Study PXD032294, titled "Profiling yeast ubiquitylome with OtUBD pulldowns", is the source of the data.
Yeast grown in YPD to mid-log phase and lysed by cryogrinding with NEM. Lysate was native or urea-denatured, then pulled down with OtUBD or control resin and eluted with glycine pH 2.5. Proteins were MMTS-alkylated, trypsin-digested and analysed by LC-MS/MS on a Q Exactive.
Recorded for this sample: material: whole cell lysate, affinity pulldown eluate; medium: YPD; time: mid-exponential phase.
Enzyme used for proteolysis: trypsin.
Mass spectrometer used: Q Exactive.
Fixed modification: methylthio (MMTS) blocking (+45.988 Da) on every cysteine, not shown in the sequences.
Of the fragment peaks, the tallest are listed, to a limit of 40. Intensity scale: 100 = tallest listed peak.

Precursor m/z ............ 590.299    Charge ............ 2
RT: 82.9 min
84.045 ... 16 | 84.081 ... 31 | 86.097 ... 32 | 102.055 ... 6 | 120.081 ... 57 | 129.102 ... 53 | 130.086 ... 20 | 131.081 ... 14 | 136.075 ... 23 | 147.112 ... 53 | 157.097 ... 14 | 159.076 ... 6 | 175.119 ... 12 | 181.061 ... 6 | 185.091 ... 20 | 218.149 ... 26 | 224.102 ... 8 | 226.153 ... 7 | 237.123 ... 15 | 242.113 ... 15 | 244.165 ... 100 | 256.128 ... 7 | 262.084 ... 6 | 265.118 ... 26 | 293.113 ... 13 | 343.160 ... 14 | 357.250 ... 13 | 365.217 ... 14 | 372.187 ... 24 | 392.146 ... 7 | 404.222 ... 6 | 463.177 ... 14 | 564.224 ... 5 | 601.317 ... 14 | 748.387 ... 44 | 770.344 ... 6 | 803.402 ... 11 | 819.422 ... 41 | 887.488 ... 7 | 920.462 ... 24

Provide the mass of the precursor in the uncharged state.
Multiplying (m/z − 1.00728) by 2 gives a neutral mass of 1178.583 Da.

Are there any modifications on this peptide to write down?
No modifications to list.

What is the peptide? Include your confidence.
#1 ASTTAFEDIPK - 0.99

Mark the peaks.
imm(E-H2O)	84.045
imm(K-NH3)	84.081
imm(L/I)	86.097
imm(E)	102.055
imm(F)	120.081
y(1)-H2O	129.102
y(1)-NH3	130.086
a(2)	131.081
y(1)	147.112
b(2)	159.076
y(2)-H2O	226.153
b(3)-H2O	242.113
y(2)	244.165
b(4)-H2O	343.160
y(3)	357.250
internal FED	392.146
internal AFED	463.177
y(5)	601.317
y(6)	748.387
y(7)	819.422
y(8)	920.462

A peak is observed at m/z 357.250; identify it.
At m/z 357.250: y(3), corresponding to the last 3 residues (IPK), charge 1+.

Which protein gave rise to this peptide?
Phospholipid-transporting ATPase accessory subunit CDC50 (CDC50, P25656), residues 84 to 94.

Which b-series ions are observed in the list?
b2.